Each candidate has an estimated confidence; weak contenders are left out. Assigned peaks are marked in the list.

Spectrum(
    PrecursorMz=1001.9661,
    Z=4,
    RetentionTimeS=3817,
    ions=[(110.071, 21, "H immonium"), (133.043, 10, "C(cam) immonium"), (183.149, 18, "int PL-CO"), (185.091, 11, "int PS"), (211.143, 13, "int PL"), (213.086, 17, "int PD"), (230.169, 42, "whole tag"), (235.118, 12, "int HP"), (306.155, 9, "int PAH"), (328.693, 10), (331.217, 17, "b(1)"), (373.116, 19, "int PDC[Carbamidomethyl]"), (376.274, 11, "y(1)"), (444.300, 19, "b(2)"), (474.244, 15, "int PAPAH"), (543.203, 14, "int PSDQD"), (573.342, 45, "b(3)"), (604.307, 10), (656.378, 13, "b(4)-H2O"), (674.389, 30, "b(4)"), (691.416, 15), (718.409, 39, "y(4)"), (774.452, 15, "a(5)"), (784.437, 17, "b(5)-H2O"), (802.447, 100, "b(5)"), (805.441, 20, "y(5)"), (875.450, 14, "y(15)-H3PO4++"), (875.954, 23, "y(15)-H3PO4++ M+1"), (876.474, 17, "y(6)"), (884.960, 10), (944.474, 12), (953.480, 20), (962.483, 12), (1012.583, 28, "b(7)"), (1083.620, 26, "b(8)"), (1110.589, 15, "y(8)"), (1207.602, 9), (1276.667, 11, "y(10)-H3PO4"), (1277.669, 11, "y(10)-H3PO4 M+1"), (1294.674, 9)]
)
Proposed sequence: [TMT6plex]-TLETQPLAPDC[Carbamidomethyl]C[Carbamidomethyl]PSDQDPAPAHPS[Phospho]PHASPMNK[TMT6plex]
Estimated confidence: 80%
Runners-up: [TMT6plex]-TLETQPLAPDC[Carbamidomethyl]C[Carbamidomethyl]PS[Phospho]DQDPAPAHPSPHASPMNK[TMT6plex] (confidence 10%)
These differ only in where the modification sits.
Protein's organism: Homo sapiens; Precursor neutral mass: 4003.835 Da

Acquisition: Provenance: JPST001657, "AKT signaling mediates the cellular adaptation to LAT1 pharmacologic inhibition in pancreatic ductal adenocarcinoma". Species of origin: Homo sapiens. Protein digestion was performed with trypsin. Instrument of acquisition: Q Exactive.